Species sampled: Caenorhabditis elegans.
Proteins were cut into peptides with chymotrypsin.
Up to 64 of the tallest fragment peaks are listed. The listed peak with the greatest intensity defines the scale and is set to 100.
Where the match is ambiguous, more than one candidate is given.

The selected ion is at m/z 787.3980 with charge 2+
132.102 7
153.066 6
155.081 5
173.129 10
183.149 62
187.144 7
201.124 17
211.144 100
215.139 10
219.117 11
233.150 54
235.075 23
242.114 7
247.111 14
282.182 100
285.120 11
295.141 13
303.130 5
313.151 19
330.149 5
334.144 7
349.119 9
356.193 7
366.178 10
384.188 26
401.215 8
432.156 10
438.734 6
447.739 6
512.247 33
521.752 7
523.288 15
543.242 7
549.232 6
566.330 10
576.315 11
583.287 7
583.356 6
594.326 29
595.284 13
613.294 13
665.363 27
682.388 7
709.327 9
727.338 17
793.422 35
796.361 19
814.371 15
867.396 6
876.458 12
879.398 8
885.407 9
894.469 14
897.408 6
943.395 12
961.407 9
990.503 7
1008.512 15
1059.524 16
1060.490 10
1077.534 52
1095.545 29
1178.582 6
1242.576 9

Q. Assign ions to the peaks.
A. {"132.102": "y1", "233.150": "y2", "211.144": "b2", "282.182": "b3", "523.288": "b6", "594.326": "b7", "665.363": "b8", "793.422": "b9", "894.469": "b10", "1008.512": "b11", "1095.545": "b12", "1242.576": "b13", "215.139": "y2-H2O", "576.315": "b7-H2O", "876.458": "b10-H2O", "990.503": "b11-H2O", "1077.534": "b12-H2O", "1178.582": "b13-CH4SO", "183.149": "a2", "566.330": "a7", "155.081": "internal-PG", "173.129": "internal-VT-CO", "201.124": "internal-VT", "219.117": "internal-M(+15.99)V-CO", "235.075": "internal-SM(+15.99)", "242.114": "internal-PGS", "247.111": "internal-M(+15.99)V", "285.120": "internal-TNS-H2O", "303.130": "internal-TNS", "313.151": "internal-APGS", "334.144": "internal-SM(+15.99)V", "349.119": "internal-NSM(+15.99)", "384.188": "internal-PGSAA", "512.247": "internal-PGSAAQ"}

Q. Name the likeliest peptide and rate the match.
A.
1. PLAPGSAAQTNSM(+15.99)VTL, probability 99%

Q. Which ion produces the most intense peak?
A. The identity of the m/z 282.182 peak is b3: the first 3 residues (PLA), charge 1+.

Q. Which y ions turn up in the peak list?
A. y1 and y2.